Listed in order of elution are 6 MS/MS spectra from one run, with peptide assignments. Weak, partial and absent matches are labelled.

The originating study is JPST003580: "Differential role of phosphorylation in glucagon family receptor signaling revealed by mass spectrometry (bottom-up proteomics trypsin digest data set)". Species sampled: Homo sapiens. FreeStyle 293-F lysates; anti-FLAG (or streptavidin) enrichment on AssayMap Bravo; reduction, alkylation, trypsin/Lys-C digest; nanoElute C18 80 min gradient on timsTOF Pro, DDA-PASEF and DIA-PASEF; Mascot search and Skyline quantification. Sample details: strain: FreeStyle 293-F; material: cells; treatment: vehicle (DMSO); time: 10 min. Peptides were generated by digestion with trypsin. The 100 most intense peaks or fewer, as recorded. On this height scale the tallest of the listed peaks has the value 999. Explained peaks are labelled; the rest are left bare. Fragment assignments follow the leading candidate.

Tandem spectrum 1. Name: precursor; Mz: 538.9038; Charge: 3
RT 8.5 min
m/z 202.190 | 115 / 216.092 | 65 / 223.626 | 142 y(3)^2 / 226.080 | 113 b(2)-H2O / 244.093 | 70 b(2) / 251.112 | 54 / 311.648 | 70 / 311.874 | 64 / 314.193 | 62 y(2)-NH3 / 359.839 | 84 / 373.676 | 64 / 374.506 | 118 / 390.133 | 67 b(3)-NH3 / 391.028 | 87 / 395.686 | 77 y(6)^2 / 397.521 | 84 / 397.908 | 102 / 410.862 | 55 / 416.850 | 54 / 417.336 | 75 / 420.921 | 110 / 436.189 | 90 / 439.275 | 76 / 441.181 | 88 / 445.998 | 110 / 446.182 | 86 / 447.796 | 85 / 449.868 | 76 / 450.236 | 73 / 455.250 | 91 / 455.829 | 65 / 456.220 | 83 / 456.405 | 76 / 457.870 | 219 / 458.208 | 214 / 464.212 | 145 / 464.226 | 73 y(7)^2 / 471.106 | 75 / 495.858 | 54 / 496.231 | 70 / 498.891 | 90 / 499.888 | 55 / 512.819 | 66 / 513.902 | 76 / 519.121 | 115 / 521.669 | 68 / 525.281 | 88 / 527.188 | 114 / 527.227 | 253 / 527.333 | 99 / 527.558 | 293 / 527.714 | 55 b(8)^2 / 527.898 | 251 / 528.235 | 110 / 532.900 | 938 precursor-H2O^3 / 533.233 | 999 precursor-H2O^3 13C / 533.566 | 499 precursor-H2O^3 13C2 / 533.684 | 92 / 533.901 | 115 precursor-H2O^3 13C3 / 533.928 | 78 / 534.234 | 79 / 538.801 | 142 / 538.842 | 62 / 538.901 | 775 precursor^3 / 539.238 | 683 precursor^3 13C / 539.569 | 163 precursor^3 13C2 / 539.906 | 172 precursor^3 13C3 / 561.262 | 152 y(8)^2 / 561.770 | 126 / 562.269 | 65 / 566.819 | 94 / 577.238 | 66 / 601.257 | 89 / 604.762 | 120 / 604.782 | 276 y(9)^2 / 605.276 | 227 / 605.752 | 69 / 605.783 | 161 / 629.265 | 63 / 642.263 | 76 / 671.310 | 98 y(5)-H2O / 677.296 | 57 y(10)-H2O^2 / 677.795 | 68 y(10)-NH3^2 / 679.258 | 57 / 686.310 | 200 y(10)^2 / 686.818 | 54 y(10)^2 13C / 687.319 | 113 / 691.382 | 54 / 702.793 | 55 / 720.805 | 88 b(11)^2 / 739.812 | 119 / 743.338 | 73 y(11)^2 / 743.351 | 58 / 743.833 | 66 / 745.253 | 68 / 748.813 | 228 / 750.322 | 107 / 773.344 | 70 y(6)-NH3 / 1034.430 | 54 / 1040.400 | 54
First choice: ENYSH(+57.02)HTQDDRR
How sure: likely

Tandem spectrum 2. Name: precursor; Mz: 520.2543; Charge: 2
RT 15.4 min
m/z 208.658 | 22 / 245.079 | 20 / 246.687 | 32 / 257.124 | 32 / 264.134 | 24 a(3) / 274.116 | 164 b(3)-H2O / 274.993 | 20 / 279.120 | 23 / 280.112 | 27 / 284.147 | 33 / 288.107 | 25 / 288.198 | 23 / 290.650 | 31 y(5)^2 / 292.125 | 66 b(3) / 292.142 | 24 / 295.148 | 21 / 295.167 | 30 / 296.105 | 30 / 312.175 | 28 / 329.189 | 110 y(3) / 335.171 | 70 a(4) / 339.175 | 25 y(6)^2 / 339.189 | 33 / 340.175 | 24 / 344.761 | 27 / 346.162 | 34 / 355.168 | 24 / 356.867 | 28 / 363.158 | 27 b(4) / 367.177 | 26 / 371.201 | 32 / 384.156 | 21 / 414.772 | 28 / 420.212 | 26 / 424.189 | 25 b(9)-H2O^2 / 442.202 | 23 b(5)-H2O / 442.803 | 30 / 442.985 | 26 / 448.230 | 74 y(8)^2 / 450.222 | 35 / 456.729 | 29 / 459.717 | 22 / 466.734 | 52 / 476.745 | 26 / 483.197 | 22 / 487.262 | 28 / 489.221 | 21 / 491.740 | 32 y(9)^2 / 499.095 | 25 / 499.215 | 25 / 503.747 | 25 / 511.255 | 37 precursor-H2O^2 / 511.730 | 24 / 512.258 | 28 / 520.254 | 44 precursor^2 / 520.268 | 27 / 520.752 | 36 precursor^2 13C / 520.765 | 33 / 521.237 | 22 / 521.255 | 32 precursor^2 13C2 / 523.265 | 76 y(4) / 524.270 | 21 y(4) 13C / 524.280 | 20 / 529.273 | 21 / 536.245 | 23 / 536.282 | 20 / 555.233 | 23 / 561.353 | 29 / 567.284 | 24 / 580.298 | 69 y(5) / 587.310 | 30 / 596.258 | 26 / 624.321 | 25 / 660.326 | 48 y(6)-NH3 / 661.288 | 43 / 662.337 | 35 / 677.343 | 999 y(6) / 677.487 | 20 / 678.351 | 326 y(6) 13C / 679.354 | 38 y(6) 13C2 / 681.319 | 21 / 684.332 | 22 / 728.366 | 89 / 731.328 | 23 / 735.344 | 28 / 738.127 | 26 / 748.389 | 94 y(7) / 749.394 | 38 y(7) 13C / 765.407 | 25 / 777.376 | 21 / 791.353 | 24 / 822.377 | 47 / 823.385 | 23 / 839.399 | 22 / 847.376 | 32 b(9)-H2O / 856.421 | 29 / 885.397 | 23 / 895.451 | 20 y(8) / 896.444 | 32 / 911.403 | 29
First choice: GSFAPGH(+57.02)GPR
How sure: likely

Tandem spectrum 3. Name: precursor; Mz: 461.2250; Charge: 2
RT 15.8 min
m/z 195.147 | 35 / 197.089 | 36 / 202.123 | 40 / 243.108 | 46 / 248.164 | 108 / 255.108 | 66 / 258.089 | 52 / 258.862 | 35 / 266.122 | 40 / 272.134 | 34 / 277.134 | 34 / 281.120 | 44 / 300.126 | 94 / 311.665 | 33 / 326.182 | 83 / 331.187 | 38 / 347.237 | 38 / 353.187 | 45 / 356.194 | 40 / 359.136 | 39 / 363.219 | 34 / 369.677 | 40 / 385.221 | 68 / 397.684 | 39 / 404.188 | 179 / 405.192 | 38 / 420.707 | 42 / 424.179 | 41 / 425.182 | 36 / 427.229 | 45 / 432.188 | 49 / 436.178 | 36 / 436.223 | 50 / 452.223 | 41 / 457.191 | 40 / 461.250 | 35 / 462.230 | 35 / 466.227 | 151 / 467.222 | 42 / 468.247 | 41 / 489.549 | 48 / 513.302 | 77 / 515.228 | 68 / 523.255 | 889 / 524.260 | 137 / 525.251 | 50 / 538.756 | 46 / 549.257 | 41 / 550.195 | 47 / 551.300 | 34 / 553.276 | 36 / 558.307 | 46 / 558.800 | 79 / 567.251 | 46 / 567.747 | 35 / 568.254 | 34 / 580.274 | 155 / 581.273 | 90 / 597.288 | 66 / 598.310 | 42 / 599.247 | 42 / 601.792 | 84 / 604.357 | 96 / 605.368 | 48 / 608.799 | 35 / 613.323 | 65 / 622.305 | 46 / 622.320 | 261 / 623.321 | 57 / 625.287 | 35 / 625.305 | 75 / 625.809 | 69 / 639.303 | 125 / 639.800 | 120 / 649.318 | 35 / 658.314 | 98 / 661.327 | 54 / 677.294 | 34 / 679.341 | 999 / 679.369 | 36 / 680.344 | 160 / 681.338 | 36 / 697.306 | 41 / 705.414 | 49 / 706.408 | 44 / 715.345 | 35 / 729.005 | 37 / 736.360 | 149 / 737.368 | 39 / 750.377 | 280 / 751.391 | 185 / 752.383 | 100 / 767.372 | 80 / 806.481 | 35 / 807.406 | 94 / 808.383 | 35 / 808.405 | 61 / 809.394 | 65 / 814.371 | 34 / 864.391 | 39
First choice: no peptide assigned

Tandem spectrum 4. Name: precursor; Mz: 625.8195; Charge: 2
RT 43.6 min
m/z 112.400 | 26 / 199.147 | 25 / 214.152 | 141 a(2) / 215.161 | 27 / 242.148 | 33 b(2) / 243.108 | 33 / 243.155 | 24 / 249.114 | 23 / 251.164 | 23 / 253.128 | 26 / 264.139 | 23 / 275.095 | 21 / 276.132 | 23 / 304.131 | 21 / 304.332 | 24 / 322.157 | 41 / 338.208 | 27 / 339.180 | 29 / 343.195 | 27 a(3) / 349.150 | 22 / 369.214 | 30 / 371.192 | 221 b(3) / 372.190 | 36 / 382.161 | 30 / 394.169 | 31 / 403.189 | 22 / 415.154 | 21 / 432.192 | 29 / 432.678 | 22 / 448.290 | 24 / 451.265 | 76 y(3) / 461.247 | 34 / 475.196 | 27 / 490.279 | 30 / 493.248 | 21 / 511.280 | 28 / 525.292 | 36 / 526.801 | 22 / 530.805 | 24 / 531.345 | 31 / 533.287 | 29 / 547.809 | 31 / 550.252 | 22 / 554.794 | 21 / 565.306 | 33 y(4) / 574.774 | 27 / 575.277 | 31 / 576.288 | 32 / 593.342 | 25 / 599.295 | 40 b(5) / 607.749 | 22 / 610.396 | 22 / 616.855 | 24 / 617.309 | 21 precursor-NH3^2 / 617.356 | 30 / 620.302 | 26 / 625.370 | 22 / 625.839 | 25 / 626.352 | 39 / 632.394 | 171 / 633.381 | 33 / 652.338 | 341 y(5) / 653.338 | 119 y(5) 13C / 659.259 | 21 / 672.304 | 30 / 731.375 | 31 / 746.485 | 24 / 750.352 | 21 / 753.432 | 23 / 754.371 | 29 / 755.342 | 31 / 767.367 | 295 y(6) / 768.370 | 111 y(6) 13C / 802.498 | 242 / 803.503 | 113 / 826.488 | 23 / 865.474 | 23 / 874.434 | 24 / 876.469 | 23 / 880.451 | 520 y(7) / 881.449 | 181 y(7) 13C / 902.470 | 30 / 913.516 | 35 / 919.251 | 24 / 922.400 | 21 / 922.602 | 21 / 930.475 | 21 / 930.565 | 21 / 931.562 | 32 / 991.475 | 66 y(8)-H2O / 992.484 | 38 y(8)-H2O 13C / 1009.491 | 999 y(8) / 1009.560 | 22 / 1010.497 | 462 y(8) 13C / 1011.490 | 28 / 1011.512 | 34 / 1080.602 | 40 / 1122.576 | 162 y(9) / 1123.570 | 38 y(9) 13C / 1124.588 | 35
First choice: (+57.02)-ALELDSNLYR
How sure: very likely
Modified residues: carbamidomethylation on the N-terminus; Elemental formula: C54H87N15O19; Precursor mass error: -4.6 ppm; From protein: Myosin-9 (MYH9, P35579); Species: Homo sapiens; Order not fixed by the main ion series: L8-R10

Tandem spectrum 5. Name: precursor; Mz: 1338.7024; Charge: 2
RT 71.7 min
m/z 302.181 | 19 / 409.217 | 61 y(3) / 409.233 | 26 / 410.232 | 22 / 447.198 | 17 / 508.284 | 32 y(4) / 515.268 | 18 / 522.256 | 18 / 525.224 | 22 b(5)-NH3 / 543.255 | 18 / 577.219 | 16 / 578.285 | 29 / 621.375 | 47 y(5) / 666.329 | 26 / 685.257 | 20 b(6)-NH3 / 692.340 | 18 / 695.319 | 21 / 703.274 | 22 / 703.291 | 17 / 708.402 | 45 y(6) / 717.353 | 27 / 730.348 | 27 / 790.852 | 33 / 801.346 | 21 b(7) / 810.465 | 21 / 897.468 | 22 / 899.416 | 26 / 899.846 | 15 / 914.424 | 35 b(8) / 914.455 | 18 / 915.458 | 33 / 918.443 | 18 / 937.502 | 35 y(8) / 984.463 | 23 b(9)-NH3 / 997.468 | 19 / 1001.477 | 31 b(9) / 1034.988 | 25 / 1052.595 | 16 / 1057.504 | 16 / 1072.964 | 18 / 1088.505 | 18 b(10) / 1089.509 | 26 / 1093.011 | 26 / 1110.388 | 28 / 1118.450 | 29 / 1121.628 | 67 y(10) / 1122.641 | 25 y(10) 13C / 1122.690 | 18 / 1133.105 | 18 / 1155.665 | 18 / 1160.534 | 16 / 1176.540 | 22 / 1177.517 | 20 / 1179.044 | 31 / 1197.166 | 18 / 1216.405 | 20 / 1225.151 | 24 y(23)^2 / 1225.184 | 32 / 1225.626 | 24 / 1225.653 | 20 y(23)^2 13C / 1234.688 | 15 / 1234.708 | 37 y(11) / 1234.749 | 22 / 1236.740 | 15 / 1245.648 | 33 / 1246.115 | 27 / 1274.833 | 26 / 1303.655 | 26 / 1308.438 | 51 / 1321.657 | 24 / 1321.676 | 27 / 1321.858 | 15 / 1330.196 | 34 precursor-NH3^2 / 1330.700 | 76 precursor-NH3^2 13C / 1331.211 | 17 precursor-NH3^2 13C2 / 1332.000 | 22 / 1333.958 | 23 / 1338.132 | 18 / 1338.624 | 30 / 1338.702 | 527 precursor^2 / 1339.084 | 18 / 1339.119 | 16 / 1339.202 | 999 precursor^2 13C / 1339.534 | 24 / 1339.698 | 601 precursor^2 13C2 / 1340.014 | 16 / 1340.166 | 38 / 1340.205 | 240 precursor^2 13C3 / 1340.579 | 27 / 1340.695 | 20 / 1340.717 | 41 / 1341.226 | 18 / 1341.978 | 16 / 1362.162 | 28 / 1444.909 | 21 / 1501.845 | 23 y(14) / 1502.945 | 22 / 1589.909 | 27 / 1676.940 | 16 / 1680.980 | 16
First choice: (+57.02)-GLGQEC(+57.02)VLSSSPAVLALQTSLVFSR
How sure: toss-up
Next best: GLGQE(+57.02)C(+57.02)VLSSSPAVLALQTSLVFSR (long shot)

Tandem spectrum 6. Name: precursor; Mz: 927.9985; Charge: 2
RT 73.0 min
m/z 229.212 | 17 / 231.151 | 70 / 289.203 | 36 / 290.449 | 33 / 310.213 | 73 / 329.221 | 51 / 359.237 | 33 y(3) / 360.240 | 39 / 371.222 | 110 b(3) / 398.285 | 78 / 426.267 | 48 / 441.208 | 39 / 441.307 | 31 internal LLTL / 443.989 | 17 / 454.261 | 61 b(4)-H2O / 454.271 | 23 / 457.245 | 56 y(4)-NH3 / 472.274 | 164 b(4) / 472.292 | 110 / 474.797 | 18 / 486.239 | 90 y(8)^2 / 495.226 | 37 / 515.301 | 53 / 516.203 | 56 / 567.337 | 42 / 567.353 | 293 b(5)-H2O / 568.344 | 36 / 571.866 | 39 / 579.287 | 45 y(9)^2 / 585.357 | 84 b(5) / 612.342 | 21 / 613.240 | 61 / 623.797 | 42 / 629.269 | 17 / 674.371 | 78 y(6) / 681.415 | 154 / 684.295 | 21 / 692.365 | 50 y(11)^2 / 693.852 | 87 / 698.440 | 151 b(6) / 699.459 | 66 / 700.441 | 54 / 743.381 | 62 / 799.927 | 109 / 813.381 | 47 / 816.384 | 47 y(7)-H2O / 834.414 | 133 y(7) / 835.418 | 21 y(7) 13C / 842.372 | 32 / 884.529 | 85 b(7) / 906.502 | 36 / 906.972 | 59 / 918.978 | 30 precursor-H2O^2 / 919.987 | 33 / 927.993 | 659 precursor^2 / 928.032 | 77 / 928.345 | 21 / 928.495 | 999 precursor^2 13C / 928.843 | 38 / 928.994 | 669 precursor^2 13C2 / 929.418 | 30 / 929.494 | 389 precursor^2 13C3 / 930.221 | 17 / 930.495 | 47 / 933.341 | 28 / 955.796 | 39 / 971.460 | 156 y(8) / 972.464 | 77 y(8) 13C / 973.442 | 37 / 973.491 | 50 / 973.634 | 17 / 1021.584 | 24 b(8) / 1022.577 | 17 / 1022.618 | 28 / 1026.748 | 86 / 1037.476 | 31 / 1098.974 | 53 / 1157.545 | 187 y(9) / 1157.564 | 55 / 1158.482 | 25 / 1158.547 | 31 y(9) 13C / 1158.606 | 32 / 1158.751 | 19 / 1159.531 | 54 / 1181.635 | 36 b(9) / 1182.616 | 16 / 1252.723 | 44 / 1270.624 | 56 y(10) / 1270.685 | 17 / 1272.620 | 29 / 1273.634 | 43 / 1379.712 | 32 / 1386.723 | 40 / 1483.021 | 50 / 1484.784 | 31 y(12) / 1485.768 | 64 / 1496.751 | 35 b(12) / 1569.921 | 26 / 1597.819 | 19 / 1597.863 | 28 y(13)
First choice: (+57.02)-SLLTLLWHC(+57.02)SLDALR
How sure: likely